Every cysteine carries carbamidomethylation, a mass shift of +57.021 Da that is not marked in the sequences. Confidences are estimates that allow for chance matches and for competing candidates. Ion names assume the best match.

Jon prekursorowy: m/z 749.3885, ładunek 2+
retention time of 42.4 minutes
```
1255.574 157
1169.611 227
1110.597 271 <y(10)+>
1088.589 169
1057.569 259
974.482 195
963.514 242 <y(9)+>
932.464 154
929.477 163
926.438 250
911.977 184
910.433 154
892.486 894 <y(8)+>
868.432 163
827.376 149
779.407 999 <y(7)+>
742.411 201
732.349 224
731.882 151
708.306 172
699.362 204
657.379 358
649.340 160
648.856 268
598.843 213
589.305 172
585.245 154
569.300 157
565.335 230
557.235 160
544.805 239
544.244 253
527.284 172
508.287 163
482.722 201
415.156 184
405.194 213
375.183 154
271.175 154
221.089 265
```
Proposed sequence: TTQGFALFDTAIGR
How sure: high, 90%
Modified residues: none
Calculated monoisotopic mass: 1496.7623 Da
Mass error: +0.1 ppm
Share of listed intensity explained: 25%
Bonds covered: 4 of 13
Species: Caulobacter vibrioides
Order not fixed by the main ion series: T1-G4, F8-R14

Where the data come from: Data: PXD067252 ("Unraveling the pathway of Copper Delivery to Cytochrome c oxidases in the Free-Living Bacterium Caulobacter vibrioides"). Sample origin: Caulobacter vibrioides NA1000. Recorded for this sample: strain: NA1000; material: whole cells. Peptides were produced with trypsin as the protease. The measurements were made on timsTOF Pro.